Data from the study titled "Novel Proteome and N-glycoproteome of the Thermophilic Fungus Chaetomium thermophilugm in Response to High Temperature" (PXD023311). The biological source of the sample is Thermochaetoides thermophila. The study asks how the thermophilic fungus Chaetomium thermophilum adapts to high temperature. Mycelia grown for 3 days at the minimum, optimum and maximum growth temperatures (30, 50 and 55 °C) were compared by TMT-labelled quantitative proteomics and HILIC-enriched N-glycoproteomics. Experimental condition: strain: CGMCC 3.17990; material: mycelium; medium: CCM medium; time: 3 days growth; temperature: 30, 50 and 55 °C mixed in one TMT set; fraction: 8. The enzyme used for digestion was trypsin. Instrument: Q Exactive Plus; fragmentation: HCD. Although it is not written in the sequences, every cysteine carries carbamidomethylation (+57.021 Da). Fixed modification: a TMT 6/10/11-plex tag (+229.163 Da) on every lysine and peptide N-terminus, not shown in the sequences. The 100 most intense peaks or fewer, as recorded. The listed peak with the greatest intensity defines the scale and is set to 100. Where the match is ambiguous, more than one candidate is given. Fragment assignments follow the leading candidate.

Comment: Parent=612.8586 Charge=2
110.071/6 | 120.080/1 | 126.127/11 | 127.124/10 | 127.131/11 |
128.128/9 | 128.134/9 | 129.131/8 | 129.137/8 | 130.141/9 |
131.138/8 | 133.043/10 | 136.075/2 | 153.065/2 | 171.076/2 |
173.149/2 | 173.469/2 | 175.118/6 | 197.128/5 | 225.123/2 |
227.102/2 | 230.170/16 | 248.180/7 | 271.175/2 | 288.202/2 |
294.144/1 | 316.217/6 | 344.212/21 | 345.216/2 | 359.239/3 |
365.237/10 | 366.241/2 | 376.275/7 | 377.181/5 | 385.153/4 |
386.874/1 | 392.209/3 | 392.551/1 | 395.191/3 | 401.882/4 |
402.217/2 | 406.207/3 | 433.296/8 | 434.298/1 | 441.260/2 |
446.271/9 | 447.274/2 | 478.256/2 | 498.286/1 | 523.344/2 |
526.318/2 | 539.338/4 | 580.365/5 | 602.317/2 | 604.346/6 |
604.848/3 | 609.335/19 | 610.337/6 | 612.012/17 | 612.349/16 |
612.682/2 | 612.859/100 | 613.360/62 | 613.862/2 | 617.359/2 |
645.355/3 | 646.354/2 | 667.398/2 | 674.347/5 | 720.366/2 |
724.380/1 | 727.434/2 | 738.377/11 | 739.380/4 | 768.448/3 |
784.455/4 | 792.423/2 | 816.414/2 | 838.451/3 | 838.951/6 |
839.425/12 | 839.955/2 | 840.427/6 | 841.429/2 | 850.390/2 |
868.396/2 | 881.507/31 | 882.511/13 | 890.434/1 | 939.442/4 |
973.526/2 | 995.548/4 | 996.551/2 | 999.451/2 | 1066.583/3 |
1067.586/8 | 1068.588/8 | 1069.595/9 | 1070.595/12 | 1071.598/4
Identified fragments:
376.275 → y1 +K
433.296 → y2 +G
580.365 → y3 +F
727.434 → y4 +F
784.455 → y5 +G
881.507 → y6 +P
344.212 → b1 +N
498.286 → b3 +PG
645.355 → b4 +F
792.423 → b5 +F
316.217 → a1
617.359 → a4
604.346 → parent-NH3^2+
612.859 → parent^2+
120.080 → immonium F
230.170 → cleaved tag
126.127 → reporter
127.124 → reporter
127.131 → reporter
128.128 → reporter
128.134 → reporter
129.131 → reporter
129.137 → reporter
130.141 → reporter
131.138 → reporter
345.216 → b1 13C
434.298 → y2 13C
604.848 → parent-NH3^2+ 13C
613.360 → parent^2+ 13C
613.862 → parent^2+ 13C2
646.354 → b4 13C
882.511 → y6 13C
Candidates:
1. NPGFFGK: 0.99
PTMs: only the fixed ones; Molecular formula: C53[13C]8H91N11[15N]2O13; Mass error: -3.4 ppm; Explained intensity: 56%; Bonds covered: 6 of 6; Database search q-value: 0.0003; Source protein: Dolichyl-phosphate-mannose--protein mannosyltransferase (CTHT_0011540, G0S0X1); Taxon: Chaetomium thermophilum; Precursor neutral mass: 1223.703 Da